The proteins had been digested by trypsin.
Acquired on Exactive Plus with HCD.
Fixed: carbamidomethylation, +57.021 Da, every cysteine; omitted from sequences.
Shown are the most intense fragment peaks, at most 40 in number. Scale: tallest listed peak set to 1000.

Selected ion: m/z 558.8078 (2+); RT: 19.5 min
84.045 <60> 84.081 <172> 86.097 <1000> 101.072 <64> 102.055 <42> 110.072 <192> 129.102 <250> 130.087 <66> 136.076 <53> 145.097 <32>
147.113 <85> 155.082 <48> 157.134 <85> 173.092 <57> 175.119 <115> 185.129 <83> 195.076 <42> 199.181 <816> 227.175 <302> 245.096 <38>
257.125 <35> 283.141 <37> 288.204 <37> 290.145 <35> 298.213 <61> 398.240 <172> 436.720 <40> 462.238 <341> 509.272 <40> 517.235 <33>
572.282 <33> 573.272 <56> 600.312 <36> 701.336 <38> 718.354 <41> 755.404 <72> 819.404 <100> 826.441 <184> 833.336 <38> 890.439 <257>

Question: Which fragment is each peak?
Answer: Imm-Q-NH3 84.05, Imm-K-NH3 84.08, Imm-L/I 86.10, Imm-Q 101.07, y1-H2O 129.10, y1-NH3 130.09, int(AT-CO) 145.10, y1 147.11, int(AT-H2O) 155.08, int(IA-CO) 157.13, int(AT) 173.09, int(IA) 185.13, a2 199.18, b2 227.18, int(PM[Oxidation]) 245.10, int(QQ) 257.13, b3 298.21, y4-CH4SO 398.24, y8-H2O 2+ 436.72, y4 462.24, y5-NH3 573.27, y6 718.35, y7-CH4SO 755.40, y7 819.40, y8-CH4SO 826.44, y8 890.44

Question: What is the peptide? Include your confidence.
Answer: LIATQQPM[Oxidation]AK
Conf.: 99%
Also possible: none

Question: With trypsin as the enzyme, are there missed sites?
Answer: Missed cleavages: none.